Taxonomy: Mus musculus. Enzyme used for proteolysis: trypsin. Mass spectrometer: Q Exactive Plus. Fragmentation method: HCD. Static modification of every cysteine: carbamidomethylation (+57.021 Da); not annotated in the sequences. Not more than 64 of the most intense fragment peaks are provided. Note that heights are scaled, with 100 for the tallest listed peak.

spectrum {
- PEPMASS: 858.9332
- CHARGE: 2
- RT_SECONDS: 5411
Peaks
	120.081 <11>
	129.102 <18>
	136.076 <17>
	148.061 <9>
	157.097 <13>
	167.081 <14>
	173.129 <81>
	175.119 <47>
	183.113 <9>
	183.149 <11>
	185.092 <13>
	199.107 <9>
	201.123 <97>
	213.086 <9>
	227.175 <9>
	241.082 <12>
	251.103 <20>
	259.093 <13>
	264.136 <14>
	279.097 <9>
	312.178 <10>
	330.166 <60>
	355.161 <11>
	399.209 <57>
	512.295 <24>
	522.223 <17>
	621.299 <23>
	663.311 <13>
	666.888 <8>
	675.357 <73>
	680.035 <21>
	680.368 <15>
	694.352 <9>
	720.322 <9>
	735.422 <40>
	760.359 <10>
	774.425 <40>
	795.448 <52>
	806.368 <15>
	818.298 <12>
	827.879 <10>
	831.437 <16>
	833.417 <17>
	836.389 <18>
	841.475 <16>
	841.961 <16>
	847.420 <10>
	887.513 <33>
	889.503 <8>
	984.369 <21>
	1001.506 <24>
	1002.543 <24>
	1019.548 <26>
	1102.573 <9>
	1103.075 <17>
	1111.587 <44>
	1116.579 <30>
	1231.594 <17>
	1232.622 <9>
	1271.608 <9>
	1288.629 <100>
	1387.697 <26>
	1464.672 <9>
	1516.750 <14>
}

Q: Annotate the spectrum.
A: 175.119 [y1] | 312.178 [y2] | 399.209 [y3] | 512.295 [y4] | 675.357 [y5] | 774.425 [y6] | 887.513 [y7] | 1002.543 [y8] | 1116.579 [y9] | 1288.629 [y11] | 1387.697 [y12] | 694.352 [y12^2+] | 1516.750 [y13] | 201.123 [b2] | 330.166 [b3] | 1271.608 [y11-NH3] | 183.113 [b2-H2O] | 173.129 [a2] | 129.102 [int. VG-CO] | 157.097 [int. VG] | 136.076 [immonium Y]

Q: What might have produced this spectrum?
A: SLEVGDNDLVYISHR - 0.99